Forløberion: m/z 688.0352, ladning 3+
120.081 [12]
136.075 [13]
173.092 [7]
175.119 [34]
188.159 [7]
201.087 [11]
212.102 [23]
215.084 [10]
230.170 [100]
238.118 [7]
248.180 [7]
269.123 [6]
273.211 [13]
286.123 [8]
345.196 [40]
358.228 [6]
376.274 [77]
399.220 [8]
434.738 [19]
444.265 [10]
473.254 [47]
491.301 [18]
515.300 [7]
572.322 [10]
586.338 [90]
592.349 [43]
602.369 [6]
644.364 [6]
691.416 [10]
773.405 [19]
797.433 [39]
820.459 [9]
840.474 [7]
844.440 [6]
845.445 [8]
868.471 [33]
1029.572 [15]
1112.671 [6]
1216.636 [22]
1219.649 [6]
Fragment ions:
376.274: y1 +K(tmt)
491.301: y2 +D
592.349: y3 +T
691.416: y4 +V
820.459: y5 +E
358.228: b1 +(tmt)-Q
473.254: b2 +D
586.338: b3 +L
797.433: b5 +PN
868.471: b6 +A
840.474: a6
173.092: int TA
201.087: int AE
212.102: int PN
230.170: tag ion
Ranked matches:
#1 (tmt)-QDLPNAMTAAEVTDK(tmt) 0.99
PTMs: a TMT 6/10/11-plex tag on the N-terminus and a TMT 6/10/11-plex tag on K15 | Calculated monoisotopic mass: 2061.0818 Da | Share of listed intensity explained: 63% | Cleavages seen: 10 of 14 | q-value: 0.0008 | Observed mass: 2061.084 Da | Order not fixed by the main ion series: P4-N5, M7-A10

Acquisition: Digest: trypsin. The spectra were recorded on Q Exactive HF. Charge deconvolution was applied to those fragments whose charge was readable.